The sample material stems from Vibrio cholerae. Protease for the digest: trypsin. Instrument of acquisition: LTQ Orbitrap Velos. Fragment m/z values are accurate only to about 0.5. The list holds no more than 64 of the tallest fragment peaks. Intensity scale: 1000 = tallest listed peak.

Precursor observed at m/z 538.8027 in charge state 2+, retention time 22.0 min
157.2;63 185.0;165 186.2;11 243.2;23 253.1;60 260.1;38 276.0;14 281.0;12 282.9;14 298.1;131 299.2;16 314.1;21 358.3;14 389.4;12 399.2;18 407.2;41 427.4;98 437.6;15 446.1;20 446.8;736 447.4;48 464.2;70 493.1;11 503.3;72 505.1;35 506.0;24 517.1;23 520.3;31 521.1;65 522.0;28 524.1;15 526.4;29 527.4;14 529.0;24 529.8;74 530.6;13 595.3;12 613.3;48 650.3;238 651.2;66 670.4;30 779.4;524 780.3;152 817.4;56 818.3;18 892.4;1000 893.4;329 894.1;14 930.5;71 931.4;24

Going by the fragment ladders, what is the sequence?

With m/z 538.8027 and charge 2+, the precursor has a neutral mass of 1075.591 Da.

The y ladder begins at 19.018 (water plus a proton) and is read from the C-terminus:
y2 260.1: +241.1 = a mass that would fit K/Q + L/I
y3 407.2: +147.1 = F
y4 464.2: +57.0 = G
y? 650.3: +186.1 = a mass that would fit W, or A + D, or E + G, or S + V
y? 779.4: +129.1 = E
y? 892.4: +113.0 = L/I
The gap from the last y ion to the whole peptide (MH+) is 184.2, which corresponds to a mass that would fit A + L/I, or P + S

b-ion ladder, read starting at the N-terminus, from a single proton (1.007):
b2 185.0: +184.0 = a mass that would fit A + L/I, or P + S
b3 298.1: +113.1 = L/I
b4 427.4: +129.3 = E
b? 613.3: +185.9 = a mass that would fit W, or A + D, or E + G, or S + V
b? 670.4: +57.1 = G
b? 817.4: +147.0 = F
b? 930.5: +113.1 = L/I
Difference between MH+ less water and the last b ion: 128.1 = K/Q

Together the steps give [184.0]LE[185.9]GFL(K/Q), with each open stretch written as its mass. L = Leu or Ile.

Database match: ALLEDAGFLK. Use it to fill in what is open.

Gap 184.0 -> AL (184.121)
Gap 185.9 -> DA (186.064)
Calculated mass 1075.591 Da; observed 1075.591 Da.

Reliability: secure, 99%
Ions assigned: 892.4: y(8), 446.8: y(8)(2+), 779.4: y(7), 893.4: y(8) iso1, 650.3: y(6), 185.0: b(2), 780.3: y(7) iso1, 298.1: b(3), 427.4: b(4), 529.8: precursor-H2O(2+), 503.3: y(9)(2+), 930.5: b(9), 464.2: y(4), 651.2: y(6) iso1, 157.2: a(2), 817.4: b(8), 613.3: b(6), 407.2: y(3), 260.1: y(2), 670.4: b(7), 931.4: b(9) iso1, 243.2: y(2)-NH3, 818.3: b(8) iso1, 595.3: b(6)-H2O